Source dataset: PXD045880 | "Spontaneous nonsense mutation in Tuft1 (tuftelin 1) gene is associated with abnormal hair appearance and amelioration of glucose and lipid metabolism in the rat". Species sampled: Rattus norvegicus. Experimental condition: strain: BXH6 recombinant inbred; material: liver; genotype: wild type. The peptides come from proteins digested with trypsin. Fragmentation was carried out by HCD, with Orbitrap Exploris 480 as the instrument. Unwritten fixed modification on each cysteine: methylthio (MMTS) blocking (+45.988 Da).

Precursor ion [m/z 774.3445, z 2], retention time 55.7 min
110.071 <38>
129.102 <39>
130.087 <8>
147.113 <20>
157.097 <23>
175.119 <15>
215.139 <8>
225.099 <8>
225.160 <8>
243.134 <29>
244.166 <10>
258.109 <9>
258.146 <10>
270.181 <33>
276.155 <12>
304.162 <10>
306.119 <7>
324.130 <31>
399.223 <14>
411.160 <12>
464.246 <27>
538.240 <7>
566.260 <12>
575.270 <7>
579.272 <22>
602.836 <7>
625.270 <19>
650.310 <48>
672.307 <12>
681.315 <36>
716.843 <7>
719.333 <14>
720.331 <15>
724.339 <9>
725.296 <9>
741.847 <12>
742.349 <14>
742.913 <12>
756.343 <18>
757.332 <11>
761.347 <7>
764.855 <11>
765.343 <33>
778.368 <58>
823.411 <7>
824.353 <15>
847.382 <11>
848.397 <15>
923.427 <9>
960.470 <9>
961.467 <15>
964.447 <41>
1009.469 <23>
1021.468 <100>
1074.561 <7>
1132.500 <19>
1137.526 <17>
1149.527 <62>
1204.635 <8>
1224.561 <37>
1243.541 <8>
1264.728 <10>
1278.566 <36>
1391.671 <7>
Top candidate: DAHSQGEVVSCLEK
Chance of being right: 99%
Modifications: only the fixed ones | Monoisotopic mass: 1546.6756 Da | Bonds covered: 11 of 13 | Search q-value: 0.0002 | From protein: Golgi apparatus protein 1 (Glg1, Q62638) | Location: 251-264 | Species: Rattus norvegicus
Matched peaks:
110.071 <38> [imm H]
129.102 <39> [y1-H2O+]
130.087 <8> [y1-NH3+]
147.113 <20> [y1+]
157.097 <23> [n/a]
175.119 <15> [n/a]
215.139 <8> [n/a]
225.099 <8> [n/a]
225.160 <8> [n/a]
243.134 <29> [n/a]
244.166 <10> [n/a]
258.109 <9> [n/a]
258.146 <10> [y2-H2O+]
270.181 <33> [n/a]
276.155 <12> [y2+]
304.162 <10> [n/a]
306.119 <7> [b3-H2O+]
324.130 <31> [b3+]
399.223 <14> [n/a]
411.160 <12> [b4+]
464.246 <27> [n/a]
538.240 <7> [y4+]
566.260 <12> [n/a]
575.270 <7> [n/a]
579.272 <22> [n/a]
602.836 <7> [n/a]
625.270 <19> [y5+]
650.310 <48> [n/a]
672.307 <12> [y12-H2O++]
681.315 <36> [y12++]
716.843 <7> [y13++]
719.333 <14> [n/a]
720.331 <15> [n/a]
724.339 <9> [y6+]
725.296 <9> [b7+]
741.847 <12> [n/a]
742.349 <14> [n/a]
742.913 <12> [n/a]
756.343 <18> [n/a]
757.332 <11> [n/a]
761.347 <7> [n/a]
764.855 <11> [n/a]
765.343 <33> [prec-H2O++]
778.368 <58> [n/a]
823.411 <7> [y7+]
824.353 <15> [b8+]
847.382 <11> [n/a]
848.397 <15> [n/a]
923.427 <9> [b9+]
960.470 <9> [n/a]
961.467 <15> [n/a]
964.447 <41> [n/a]
1009.469 <23> [y9+]
1021.468 <100> [n/a]
1074.561 <7> [n/a]
1132.500 <19> [n/a]
1137.526 <17> [y10+]
1149.527 <62> [n/a]
1204.635 <8> [n/a]
1224.561 <37> [y11+]
1243.541 <8> [n/a]
1264.728 <10> [n/a]
1278.566 <36> [n/a]
1391.671 <7> [n/a]